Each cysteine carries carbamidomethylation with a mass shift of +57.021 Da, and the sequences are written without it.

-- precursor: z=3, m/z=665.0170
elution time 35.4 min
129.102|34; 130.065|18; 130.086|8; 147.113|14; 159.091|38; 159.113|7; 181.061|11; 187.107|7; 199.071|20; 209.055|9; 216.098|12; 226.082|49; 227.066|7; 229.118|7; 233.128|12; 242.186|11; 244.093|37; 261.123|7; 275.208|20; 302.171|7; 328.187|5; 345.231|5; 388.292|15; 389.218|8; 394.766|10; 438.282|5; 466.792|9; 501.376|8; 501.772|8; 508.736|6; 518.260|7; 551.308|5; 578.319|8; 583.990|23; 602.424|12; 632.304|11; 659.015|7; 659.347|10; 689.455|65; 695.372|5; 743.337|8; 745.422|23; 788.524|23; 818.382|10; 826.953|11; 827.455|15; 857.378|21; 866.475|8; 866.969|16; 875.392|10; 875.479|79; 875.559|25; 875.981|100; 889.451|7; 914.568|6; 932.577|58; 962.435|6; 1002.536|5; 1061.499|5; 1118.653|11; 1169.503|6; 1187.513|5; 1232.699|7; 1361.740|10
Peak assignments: y15++ isotope (875.981); y15++ (875.479); y6 (689.455); y9 (932.577); b2-H2O (226.082); imm W (159.091); b2 (244.093); y1-H2O (129.102); y8 (875.559); y13++ (745.422); y15+++ (583.990); y7 (788.524); b7-H2O (857.378); y2 (275.208); y15-NH3++ (866.969); y3 (388.292); y14++ isotope (827.455); y1 (147.113); y5 (602.424); a2 (216.098); PY-CO internal (233.128); y10 (1118.653); y14++ (826.953); LK internal (242.186); b5 (632.304); b7 (875.392); PYKENW internal (818.382); y12 (1361.740); y7++ (394.766); prec-NH3+++ (659.347); y9++ (466.792); PYK internal (389.218); y1-NH3 (130.086); y15-H2O++ (866.475); b6-H2O (743.337); y4 (501.376); PY internal (261.123); SV internal (187.107); SV-CO internal (159.113); prec-H2O+++ (659.015); b2-NH3 (227.066); STI internal (302.171); PYKE internal (518.260); y11 (1232.699); y9-H2O (914.568); b10-H2O (1187.513); y8++ (438.282); y6++ (345.231)
Interpretation: ENPYKENWGSVSTILKK - firm, 99%
Formula: C90H141N23O28 | Precursor error: -1.2 ppm | Share of listed intensity explained: 87% | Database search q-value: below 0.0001 | Stretches of unproven order: E1-N2

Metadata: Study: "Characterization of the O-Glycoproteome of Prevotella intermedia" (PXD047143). Sample origin: Prevotella intermedia ATCC 25611 = DSM 20706. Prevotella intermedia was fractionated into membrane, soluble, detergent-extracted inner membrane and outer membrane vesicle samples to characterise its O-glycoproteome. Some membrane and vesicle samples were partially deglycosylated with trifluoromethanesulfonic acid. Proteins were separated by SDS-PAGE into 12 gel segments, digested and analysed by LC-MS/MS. The digestion used trypsin. Instrument = Orbitrap Fusion Lumos.